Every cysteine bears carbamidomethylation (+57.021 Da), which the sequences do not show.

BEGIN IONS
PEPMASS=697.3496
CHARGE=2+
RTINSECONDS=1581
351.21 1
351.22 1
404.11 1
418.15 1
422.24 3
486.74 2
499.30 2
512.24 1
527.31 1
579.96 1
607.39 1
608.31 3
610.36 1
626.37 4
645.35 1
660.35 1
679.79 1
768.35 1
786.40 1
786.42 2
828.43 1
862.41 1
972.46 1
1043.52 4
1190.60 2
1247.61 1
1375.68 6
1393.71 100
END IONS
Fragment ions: {"351.21": "y3 +FGK", "422.24": "y4 +A", "608.31": "y6 +GE", "768.35": "y7 +C", "626.37": "b6", "786.40": "b7 +C", "972.46": "b9 +GE", "486.74": "b9++", "1043.52": "b10 +A", "1190.60": "b11 +F", "1247.61": "b12 +G", "1393.71": "precursor"}
Call: RGDVVVCGEAFGK (0.90)
Chemical formula: C59H96N18O19S | Theoretical neutral mass: 1392.6820 Da | Error: +1.9 ppm | Bonds covered: 6 of 12 | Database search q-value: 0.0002 | Precursor neutral mass: 1392.685 Da | Order taken from the database: R1-V6, G8-E9

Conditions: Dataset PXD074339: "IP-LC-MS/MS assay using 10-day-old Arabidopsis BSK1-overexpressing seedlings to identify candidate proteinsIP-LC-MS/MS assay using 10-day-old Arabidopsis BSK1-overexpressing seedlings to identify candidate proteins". This one is from Arabidopsis thaliana. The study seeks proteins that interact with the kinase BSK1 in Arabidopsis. Experimental condition: material: seedlings; time: 10 days; extract: anti-GFP immunoprecipitation. Proteins were cut into peptides with trypsin. Measured on timsTOF Pro (CID).